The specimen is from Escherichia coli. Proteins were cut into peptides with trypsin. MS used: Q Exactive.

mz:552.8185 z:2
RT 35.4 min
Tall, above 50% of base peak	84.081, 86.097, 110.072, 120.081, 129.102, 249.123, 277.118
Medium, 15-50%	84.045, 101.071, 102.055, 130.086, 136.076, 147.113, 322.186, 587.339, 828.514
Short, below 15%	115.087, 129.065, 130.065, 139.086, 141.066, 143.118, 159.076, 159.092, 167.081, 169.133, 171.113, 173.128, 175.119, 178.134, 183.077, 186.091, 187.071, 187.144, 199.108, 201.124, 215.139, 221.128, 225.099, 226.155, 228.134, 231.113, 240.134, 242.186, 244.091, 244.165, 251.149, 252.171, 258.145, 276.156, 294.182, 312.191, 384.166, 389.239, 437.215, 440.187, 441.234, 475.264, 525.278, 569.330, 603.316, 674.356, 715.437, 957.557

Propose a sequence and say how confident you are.
FELKPTLEK (very high, 99%)

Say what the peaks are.
129.102 y1-H2O
120.081 imm(F)
86.097 imm(L/I)
249.123 a2
84.081 imm(K-NH3)
277.118 b2
587.339 y5
147.113 y1
102.055 imm(E)
130.086 y1-NH3
828.514 y7
84.045 imm(E-H2O)
242.186 int. LK
715.437 y6
441.234 int. PTLE
258.145 y2-H2O
276.156 y2
187.144 int. TL-CO
215.139 int. TL
569.330 y5-H2O
389.239 y3
171.113 int. PT-CO
294.182 int. PTL-H2O
199.108 int. PT
226.155 int. KP
312.191 int. PTL
957.557 y8

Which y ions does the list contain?
y1, y2, y3, y5, y6, y7 and y8.